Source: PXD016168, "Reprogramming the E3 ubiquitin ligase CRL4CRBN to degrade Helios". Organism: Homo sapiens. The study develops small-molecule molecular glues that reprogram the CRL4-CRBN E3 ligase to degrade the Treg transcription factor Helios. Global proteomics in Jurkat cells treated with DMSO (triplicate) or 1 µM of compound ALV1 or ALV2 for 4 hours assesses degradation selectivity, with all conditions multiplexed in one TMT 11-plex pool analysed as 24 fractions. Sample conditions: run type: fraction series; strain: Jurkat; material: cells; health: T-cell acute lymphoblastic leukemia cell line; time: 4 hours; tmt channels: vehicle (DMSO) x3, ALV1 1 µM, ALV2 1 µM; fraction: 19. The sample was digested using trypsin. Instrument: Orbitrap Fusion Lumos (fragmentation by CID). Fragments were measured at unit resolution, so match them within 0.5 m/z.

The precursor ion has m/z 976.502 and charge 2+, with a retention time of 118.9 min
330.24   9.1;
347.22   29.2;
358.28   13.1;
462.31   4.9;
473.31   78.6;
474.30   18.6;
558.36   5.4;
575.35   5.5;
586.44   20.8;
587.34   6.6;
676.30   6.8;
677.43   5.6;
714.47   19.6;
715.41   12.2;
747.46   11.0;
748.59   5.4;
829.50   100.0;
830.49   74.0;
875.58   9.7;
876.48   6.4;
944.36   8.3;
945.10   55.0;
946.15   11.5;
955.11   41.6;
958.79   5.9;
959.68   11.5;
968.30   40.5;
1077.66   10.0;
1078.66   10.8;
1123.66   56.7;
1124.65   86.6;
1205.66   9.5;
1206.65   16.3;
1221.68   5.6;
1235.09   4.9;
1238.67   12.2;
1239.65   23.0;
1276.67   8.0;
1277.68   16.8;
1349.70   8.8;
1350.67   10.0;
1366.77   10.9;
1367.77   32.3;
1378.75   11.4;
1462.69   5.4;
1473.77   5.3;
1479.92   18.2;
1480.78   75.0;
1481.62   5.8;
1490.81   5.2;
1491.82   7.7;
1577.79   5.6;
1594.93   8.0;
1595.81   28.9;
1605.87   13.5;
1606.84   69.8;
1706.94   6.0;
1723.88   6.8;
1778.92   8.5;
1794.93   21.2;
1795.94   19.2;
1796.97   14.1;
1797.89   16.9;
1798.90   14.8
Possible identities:
1. (+229.16)-QDIQDFTQATLDTAR	0.99
Modified residues: a TMT 6/10/11-plex tag on the N-terminus
Molecular formula: C80[13C]4H135N22[15N]O30
Monoisotopic mass: 1950.9850 Da
Share of listed intensity explained: 40%
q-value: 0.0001
Organism: Homo sapiens
Neutral mass: 1950.989 Da
Annotation:
- y3, 347.22
- y4, 462.31
- y5, 575.35
- y6, 676.30
- y7, 747.46
- y8, 875.58
- y10, 1123.66
- y11, 1238.67
- y12, 1366.77
- y13, 1479.92
- y14, 1594.93
- b1, 358.28
- b2, 473.31
- b3, 586.44
- b4, 714.47
- b5, 829.50
- b7, 1077.66
- b8, 1205.66
- b9, 1276.67
- b11, 1490.81
- b12, 1605.87
- b13, 1706.94
- y11-NH3, 1221.68
- b11-NH3, 1473.77
- y3-NH3 or a1, 330.24
- y12-NH3 or a10, 1349.70
- b2 isotope, 474.30
- b3 isotope, 587.34
- y7 isotope, 748.59
- y8 isotope, 876.48